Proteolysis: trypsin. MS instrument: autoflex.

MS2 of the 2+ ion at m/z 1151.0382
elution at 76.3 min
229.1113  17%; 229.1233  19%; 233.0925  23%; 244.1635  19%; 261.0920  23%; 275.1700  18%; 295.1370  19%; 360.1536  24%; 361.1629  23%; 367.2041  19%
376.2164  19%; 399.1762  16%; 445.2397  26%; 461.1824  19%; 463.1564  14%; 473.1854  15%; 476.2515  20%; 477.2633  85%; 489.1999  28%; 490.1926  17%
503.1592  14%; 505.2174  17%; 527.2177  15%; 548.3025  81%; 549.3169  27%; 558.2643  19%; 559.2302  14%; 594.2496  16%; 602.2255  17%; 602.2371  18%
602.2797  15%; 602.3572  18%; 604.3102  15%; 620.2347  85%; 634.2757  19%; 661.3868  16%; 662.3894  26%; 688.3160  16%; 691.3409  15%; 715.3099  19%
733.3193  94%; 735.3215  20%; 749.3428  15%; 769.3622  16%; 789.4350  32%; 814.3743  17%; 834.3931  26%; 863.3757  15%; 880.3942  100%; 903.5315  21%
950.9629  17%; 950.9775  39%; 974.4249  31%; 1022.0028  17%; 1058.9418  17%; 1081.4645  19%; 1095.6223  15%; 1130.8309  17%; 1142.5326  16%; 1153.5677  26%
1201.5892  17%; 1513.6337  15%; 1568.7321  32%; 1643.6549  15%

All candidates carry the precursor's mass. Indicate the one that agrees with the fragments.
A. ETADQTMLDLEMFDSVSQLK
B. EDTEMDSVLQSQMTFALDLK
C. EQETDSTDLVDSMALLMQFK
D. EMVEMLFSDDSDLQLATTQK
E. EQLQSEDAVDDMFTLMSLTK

Candidate D. Series b and y, matched ions: 1 for A, 0 for B, 0 for C, 13 for D and 0 for E.

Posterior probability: 99%
Matched peaks: 275.1700 (y2 +QK), 376.2164 (y3 +T), 477.2633 (y4 +T), 548.3025 (y5 +A), 661.3868 (y6 +L), 789.4350 (y7 +Q), 1568.7321 (y14), 261.0920 (b2 +EM), 360.1536 (b3 +V), 489.1999 (b4 +E), 620.2347 (b5 +M), 733.3193 (b6 +L), 880.3942 (b7 +F), 1201.5892 (y11-H2O), 602.2255 (b5-H2O), 715.3099 (b6-H2O), 233.0925 (a2), 1142.5326 (prec-NH3++)